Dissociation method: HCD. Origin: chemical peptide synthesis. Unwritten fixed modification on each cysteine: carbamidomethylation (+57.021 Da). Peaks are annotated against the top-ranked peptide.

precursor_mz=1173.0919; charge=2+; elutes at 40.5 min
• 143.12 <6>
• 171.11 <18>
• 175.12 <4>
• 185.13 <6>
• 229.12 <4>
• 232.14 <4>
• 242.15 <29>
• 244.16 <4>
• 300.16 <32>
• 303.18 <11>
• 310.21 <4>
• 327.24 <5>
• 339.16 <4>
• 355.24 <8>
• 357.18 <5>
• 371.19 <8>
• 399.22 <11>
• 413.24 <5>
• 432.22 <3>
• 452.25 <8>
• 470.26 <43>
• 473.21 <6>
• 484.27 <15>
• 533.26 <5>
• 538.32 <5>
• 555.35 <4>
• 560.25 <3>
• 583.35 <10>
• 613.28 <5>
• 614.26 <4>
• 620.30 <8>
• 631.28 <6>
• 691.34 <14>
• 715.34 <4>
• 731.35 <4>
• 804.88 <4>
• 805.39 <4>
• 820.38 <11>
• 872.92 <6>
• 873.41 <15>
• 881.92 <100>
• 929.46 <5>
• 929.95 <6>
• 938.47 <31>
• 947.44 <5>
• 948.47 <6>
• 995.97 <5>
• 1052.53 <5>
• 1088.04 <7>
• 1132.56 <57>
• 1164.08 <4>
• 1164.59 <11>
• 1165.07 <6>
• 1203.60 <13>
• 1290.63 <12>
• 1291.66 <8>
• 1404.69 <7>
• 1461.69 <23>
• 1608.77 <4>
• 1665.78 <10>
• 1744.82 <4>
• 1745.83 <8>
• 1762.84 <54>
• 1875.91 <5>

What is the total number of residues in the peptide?
It contains 24 residues.

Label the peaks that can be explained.
y1 +R 175.12
y2 +G 232.14
y3 +A 303.18
y4 +E 432.22
y5 +T 533.26
y6 +S 620.30
y7 +A 691.34
y8 +E 820.38
y9 +K 948.47
y11 +PS 1132.56
y12 +A 1203.60
y13 +S 1290.63
y14 +N 1404.69
y15 +G 1461.69
y15(2+) 731.35
y16 +F 1608.77
y16(2+) 804.88
y17 +G 1665.78
y18 +P 1762.84
y18(2+) 881.92
y19 +L 1875.91
y19(2+) 938.47
y20(2+) +D 995.97
y21(2+) +L 1052.53
y22(2+) +A 1088.04
b2 +AV 171.11
b3 +A 242.15
b4 +L 355.24
b5 +D 470.26
b6 +L 583.35
y18-18 1744.82
y18-17 1745.83
y18-18(2+) 872.92
y18-17(2+) 873.41
y19-18(2+) 929.46
y19-17(2+) 929.95
b5-18 452.25
a2 143.12
a4 327.24
a6 555.35
precursor-18(2+) 1164.08
precursor-17(2+) 1164.59
int. AL 185.13
int. LD 229.12
int. ALD 300.16
int. VALD 399.22
int. ALDL 413.24
int. PGFGN 473.21
int. PGFGNS 560.25

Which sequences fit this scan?
1. AVALDLPGFGNSAPSKEASTEAGR | confident, 99%

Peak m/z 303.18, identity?
What appears at m/z 303.18 is y3, namely the last 3 residues (AGR), charge 1+.

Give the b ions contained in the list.
b2, b3, b4, b5 and b6.

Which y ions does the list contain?
y1, y2, y3, y4, y5, y6, y7, y8, y9, y11, y12, y13, y14, y15, y16, y17, y18, y19, y20, y21 and y22.

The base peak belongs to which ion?
Assignment for m/z 881.92: y18(2+), i.e. the last 18 residues (PGFGNSAPSKEASTEAGR), charge 2+.